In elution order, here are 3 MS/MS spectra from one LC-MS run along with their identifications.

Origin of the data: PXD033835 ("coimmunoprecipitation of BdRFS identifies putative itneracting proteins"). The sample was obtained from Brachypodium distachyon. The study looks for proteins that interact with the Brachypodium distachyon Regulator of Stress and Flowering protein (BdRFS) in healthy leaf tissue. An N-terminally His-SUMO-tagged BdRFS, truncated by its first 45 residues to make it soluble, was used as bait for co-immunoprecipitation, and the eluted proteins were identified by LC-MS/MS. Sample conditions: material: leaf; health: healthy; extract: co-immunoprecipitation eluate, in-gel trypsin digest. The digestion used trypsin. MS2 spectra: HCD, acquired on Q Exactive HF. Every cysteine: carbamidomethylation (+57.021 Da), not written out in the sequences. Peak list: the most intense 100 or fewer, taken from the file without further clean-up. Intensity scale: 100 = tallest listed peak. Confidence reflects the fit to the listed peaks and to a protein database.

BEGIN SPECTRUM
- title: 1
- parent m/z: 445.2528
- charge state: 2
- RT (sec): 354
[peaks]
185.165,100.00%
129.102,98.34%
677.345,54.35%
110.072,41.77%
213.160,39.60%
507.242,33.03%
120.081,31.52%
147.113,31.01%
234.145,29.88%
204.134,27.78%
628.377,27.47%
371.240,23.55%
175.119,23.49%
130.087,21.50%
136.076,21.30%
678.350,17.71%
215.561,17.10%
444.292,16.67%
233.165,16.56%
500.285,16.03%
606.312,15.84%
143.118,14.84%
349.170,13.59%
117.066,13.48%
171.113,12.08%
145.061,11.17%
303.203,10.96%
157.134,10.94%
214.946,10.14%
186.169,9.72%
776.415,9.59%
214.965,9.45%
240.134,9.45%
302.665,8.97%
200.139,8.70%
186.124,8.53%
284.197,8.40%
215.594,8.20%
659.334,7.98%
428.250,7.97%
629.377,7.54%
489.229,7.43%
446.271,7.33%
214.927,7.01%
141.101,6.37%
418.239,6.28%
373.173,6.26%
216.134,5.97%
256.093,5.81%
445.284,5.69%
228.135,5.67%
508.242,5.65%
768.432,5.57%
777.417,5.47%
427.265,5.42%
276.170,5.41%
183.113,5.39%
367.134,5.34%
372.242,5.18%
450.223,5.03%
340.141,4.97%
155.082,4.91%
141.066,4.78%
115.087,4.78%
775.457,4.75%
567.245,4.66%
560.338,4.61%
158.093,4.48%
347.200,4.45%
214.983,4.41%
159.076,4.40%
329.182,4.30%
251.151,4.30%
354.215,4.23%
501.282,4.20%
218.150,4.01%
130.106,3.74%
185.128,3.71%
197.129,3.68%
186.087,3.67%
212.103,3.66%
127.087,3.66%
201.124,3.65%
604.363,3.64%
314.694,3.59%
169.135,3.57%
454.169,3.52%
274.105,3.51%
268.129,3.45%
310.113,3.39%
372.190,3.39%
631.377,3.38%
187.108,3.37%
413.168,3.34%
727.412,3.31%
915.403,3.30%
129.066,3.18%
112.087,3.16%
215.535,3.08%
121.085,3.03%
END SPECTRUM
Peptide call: IVAVGTDSK
Estimated confidence: 0.99
Next best: none close
Molecular formula: C38H68N10O14
Matched intensity: 47%
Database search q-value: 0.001
Species: Brachypodium distachyon
Fragment ions:
y1 +K	147.11
y2 +S	234.15
y3 +D	349.17
y4 +T	450.22
y5 +G	507.24
y6 +V	606.31
y7 +A	677.35
y8 +V	776.42
b2 +IV	213.16
b3 +A	284.20
y1-H2O	129.10
y1-NH3	130.09
y2-H2O	216.13
y5-H2O	489.23
y7-H2O	659.33
a2	185.17
internal AVG	228.14
internal GTD-H2O	256.09
internal GTD	274.11
internal AVGT	329.18
internal VGTD	373.17
y1-H2O iso1	130.11
a2 iso1	186.17
y5 iso1	508.24
y7 iso1	678.35
y8 iso1	777.42

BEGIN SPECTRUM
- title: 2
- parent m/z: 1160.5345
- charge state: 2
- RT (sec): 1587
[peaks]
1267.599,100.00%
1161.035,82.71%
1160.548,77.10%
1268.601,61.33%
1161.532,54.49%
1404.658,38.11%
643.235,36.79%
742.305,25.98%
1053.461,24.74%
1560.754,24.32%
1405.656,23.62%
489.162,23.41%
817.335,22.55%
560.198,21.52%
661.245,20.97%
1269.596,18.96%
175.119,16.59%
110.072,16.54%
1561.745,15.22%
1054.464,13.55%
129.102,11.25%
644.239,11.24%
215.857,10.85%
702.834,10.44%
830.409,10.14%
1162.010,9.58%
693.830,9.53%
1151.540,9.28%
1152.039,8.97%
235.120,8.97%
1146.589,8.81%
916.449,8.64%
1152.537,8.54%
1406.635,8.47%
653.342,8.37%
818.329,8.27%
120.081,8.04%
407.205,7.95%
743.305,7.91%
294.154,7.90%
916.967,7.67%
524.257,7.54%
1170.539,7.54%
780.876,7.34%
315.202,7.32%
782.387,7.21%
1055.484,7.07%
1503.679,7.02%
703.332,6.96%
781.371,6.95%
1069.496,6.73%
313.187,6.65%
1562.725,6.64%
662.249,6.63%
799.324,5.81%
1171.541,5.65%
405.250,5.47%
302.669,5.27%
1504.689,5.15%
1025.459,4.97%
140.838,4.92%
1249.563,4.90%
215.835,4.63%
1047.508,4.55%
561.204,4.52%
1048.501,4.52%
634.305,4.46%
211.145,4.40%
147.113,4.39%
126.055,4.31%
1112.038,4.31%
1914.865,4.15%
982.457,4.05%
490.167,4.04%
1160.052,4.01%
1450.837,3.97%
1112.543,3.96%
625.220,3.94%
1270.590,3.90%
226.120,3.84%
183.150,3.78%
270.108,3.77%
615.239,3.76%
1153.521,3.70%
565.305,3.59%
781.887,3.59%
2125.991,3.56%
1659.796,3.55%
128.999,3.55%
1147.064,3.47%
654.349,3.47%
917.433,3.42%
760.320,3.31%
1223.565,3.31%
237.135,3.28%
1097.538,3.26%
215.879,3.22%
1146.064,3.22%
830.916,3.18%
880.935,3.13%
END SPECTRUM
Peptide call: (pyro)-QDFDATVGVHPTSAEEFVTMR
Estimated confidence: 0.99
Next best: none close
Molecular formula: C101H150N26O35S
Matched intensity: 62%
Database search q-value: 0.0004
Species: Brachypodium distachyon
Fragment ions:
y1 +R	175.12
y3 +TM	407.21
y5 +FV	653.34
y6 +E	782.39
y8 +AE	982.46
y9 +S	1069.50
y10 +T	1170.54
y11 +P	1267.60
y11++	634.31
y12 +H	1404.66
y12++	702.83
y14 +GV	1560.75
y14++	780.88
y15 +V	1659.80
y15++	830.41
y16++ +T	880.94
y17++ +A	916.45
y19++ +FD	1047.51
b4	489.16
b5 +A	560.20
b6 +T	661.25
b7 +V	760.32
b8 +G	817.34
b10 +VH	1053.46
y10-NH3	1153.52
y12-H2O++	693.83
b6-H2O	643.24
b7-H2O	742.31
b8-H2O	799.32
precursor-H2O++	1151.54
internal HP	235.12
internal VH	237.14
internal GVH	294.15
immonium H	110.07
immonium F	120.08
b4 iso1	490.17
b5 iso1	561.20
b6-H2O iso1	644.24
y5 iso1	654.35
b6 iso1	662.25
y12++ iso1	703.33
b7-H2O iso1	743.31
y14++ iso1	781.37
y15++ iso1	830.92
b10 iso1	1054.46
precursor-H2O++ iso1	1152.04
precursor-H2O++ iso2	1152.54
y10 iso1	1171.54
y11 iso1	1268.60
y11 iso2	1269.60
y11 iso3	1270.59
y12 iso1	1405.66
y14 iso1	1561.75

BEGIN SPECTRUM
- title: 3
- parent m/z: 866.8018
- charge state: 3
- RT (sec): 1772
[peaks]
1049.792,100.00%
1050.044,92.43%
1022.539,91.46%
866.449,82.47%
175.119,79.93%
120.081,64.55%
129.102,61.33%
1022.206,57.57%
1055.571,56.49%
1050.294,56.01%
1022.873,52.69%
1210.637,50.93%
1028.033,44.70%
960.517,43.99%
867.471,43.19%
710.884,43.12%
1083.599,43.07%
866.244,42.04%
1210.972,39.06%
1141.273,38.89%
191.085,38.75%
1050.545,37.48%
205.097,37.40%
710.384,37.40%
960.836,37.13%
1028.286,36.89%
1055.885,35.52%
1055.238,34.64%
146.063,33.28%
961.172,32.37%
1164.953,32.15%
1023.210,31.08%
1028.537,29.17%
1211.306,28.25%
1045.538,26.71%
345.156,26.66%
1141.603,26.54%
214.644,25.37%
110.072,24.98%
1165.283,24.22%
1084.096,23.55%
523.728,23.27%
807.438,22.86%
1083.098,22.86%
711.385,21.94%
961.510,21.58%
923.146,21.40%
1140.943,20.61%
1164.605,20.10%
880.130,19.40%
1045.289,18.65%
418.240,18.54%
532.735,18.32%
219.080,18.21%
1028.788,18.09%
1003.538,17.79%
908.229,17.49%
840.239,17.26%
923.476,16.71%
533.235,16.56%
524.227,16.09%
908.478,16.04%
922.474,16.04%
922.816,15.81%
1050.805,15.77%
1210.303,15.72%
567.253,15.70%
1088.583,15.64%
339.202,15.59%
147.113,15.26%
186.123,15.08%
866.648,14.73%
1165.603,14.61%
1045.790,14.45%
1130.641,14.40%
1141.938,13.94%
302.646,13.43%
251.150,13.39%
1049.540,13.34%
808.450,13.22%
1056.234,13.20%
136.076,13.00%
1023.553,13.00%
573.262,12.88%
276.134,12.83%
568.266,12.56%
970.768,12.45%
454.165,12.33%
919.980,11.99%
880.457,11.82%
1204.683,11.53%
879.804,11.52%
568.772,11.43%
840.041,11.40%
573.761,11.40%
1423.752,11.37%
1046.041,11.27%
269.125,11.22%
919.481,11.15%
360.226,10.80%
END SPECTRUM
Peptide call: FGASAPAGIIYKEYGITAESVIAAAK
Estimated confidence: 0.99
Next best: none close
Molecular formula: C120H188N28O36
Matched intensity: 13%
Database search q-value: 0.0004
Species: Brachypodium distachyon
Fragment ions:
y1 +K	147.11
y4 +AAA	360.23
y12	1130.64
y21++	1083.10
b2 +FG	205.10
b3 +A	276.13
y1-H2O	129.10
b4-H2O	345.16
immonium F	120.08
immonium Y	136.08
y21++ iso1	1083.60
y21++ iso2	1084.10